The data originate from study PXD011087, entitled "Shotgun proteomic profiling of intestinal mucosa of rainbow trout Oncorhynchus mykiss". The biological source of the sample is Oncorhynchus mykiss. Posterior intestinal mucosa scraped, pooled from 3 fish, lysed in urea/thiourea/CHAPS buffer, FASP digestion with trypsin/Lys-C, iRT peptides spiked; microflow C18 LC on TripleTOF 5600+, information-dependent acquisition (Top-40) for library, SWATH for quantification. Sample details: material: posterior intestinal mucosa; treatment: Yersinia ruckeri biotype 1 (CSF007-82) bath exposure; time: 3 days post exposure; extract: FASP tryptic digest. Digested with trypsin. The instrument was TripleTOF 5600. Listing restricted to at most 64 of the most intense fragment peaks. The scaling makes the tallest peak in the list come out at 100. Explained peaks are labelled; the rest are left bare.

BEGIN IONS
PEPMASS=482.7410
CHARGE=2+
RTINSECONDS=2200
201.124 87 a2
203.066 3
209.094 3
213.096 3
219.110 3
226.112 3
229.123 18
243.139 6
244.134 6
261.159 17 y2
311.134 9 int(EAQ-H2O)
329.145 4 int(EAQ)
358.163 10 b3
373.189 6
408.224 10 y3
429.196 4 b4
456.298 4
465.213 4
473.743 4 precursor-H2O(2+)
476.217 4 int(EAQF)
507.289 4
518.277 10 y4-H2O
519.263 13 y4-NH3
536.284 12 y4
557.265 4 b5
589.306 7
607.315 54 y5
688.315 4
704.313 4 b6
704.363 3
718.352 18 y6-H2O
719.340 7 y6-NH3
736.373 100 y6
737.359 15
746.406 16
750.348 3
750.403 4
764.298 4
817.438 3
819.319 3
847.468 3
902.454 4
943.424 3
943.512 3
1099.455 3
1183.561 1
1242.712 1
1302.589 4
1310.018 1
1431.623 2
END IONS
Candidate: DLEAQFNK
ID confidence: confident, 99%
PTMs: none; Formula: C42H65N11O15; Observed mass: 963.467 Da; Order taken from the database: D1-L2, N7-K8